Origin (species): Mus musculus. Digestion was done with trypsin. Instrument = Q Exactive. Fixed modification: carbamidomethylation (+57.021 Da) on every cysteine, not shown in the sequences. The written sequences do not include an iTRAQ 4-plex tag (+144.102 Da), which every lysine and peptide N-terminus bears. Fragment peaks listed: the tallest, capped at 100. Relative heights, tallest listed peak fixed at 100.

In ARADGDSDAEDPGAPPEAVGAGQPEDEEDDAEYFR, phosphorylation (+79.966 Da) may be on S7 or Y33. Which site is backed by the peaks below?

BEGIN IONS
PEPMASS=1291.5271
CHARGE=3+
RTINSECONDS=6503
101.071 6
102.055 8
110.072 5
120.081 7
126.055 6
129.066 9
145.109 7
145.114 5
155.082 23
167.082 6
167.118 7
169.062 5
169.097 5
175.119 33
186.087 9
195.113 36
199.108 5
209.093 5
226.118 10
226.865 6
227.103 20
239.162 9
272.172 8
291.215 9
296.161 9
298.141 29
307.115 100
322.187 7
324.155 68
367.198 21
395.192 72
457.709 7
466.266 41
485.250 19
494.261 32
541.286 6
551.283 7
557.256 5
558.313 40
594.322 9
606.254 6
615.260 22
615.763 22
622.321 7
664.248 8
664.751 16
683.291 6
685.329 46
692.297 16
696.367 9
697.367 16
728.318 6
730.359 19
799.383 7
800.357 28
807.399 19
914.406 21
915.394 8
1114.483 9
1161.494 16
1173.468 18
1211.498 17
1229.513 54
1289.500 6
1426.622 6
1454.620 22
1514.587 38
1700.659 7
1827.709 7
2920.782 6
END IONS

The site is S7, and the peptide is written ARADGDS(ph)DAEDPGAPPEAVGAGQPEDEEDDAEYFR. Fits S7, not Y33: y3 at 485.250, y5 at 685.329 and y12 at 1514.587.

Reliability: confident, 99%
Fragment ions: 101.071 -> Imm-Q, 102.055 -> Imm-E, 120.081 -> Imm-F, 145.109 -> tag ion, 175.119 -> y1, 186.087 -> internal GAG, 226.118 -> internal PGA, 298.141 -> internal PEA, 322.187 -> y2, 324.155 -> internal PPE, 395.192 -> internal APPE, 457.709 -> b8-H3PO4^2+, 485.250 -> y3, 494.261 -> internal PPEAV, 541.286 -> b4-NH3, 551.283 -> internal PPEAVG, 558.313 -> b4, 615.260 -> b11-H3PO4^2+, 615.763 -> b11-H3PO4^2+ isotope, 664.248 -> b11^2+, 685.329 -> y5, 692.297 -> b13-H3PO4^2+, 730.359 -> b6, 799.383 -> b7-H3PO4, 800.357 -> y6, 914.406 -> b8-H3PO4, 1114.483 -> b10-H3PO4, 1173.468 -> y9, 1229.513 -> b11-H3PO4, 1454.620 -> b14-H3PO4, 1514.587 -> y12